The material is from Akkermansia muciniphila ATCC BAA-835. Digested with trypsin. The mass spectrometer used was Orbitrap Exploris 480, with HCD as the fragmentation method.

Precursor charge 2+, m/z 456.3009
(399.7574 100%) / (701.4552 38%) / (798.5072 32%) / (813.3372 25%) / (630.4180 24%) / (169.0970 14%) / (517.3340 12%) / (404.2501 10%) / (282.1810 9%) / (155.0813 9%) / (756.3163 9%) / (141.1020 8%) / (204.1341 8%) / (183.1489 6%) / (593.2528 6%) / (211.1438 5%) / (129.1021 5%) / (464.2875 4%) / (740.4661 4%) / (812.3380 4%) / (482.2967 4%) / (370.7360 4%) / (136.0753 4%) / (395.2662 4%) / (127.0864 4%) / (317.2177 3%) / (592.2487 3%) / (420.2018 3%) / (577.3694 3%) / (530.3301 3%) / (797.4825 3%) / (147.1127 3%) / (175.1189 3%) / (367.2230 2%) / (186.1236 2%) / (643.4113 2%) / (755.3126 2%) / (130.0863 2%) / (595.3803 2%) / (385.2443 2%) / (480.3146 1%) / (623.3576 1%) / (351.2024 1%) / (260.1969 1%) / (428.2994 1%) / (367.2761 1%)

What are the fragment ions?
[(399.7574, "y8^2+"), (701.4552, "y7"), (798.5072, "y8"), (630.4180, "y6"), (169.0970, "int. PA"), (517.3340, "y5"), (404.2501, "y4"), (282.1810, "b3"), (141.1020, "int. PA-CO"), (204.1341, "y2"), (183.1489, "a2"), (211.1438, "b2"), (129.1021, "y1-H2O"), (482.2967, "int. PALLS"), (395.2662, "b4"), (317.2177, "y3"), (577.3694, "b6-H2O"), (147.1127, "y1"), (186.1236, "y2-H2O"), (130.0863, "y1-NH3"), (595.3803, "b6"), (385.2443, "int. ALLS")]

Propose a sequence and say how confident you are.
{"IPALLSIGK": "firm"}

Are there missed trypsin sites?
Missed sites: 0.